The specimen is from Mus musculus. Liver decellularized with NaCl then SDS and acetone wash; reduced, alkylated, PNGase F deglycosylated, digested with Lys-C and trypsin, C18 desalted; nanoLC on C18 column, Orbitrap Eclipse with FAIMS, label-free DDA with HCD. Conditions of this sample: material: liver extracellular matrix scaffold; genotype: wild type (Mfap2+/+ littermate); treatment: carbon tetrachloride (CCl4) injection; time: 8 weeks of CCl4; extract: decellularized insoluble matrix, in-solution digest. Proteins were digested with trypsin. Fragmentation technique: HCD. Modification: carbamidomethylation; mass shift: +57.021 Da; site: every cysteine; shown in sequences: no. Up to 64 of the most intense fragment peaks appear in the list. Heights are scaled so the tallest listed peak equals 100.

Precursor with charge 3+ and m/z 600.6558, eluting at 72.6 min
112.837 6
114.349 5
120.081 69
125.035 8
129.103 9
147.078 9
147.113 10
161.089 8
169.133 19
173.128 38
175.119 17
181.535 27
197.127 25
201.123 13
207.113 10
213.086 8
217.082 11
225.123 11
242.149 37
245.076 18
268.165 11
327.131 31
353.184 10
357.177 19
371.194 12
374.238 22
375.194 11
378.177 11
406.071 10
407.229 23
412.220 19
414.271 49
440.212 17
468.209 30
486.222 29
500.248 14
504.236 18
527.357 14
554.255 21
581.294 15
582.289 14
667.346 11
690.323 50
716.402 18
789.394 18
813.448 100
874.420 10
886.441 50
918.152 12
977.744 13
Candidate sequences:
1. EDIQIQFLPDNINIK: secure, 99%
Calculated monoisotopic mass: 1798.9465 Da; Precursor mass error: -0.5 ppm; Intensity explained: 45%; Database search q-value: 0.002; Organism: Mus musculus; Observed mass: 1798.946 Da
Peak annotations:
  120.081 immonium F
  129.103 y(1)-H2O
  147.113 y(1)
  217.082 a(2)
  245.076 b(2)
  327.131 internal PDN
  357.177 internal DIQ
  374.238 y(3)
  407.229 y(7)²⁺
  440.212 internal LPDN
  468.209 b(4)-H2O
  486.222 b(4)
  554.255 internal PDNIN
  581.294 b(5)-H2O
  667.346 internal PDNINI
  716.402 y(6)
  813.448 y(7)
  874.420 b(7)